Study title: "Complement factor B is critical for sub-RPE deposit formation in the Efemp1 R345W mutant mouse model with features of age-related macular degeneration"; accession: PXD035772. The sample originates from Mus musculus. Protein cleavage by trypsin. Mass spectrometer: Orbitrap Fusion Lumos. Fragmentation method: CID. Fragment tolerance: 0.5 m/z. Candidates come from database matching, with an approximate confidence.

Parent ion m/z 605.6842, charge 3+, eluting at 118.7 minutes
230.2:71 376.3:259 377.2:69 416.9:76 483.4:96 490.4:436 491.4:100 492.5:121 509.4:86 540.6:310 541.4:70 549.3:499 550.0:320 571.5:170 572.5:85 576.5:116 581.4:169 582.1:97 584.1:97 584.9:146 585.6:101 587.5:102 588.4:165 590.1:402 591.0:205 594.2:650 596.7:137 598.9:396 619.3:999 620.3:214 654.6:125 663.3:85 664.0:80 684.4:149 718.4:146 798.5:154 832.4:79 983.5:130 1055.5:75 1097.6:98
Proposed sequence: [TMT6plex]-LVEINGQNVENK[TMT6plex] (confidence 99%)
Intensity explained: 65%
Backbone bonds with an ion: 8 of 11
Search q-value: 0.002
Protein match: Unconventional myosin-XVIIIa (Myo18a, Q9JMH9)
Location: 276-287
Precursor neutral mass: 1814.031 Da
Order not fixed by the main ion series: L1-E3, G6-Q7
Fragment ions:
376.3 → y1
490.4 → y2
619.3 → y3
718.4 → y4
832.4 → y5
416.9 → y5^2
509.4 → y7^2
571.5 → b3
684.4 → b4
798.5 → b5
983.5 → b7
492.5 → b7^2
1097.6 → b8
549.3 → b8^2
598.9 → b9^2
663.3 → b10^2
483.4 → b7-H2O^2
540.6 → b8-H2O^2
590.1 → b9-H2O^2
377.2 → y1 M+1
491.4 → y2 M+1
572.5 → b3 M+1
620.3 → y3 M+1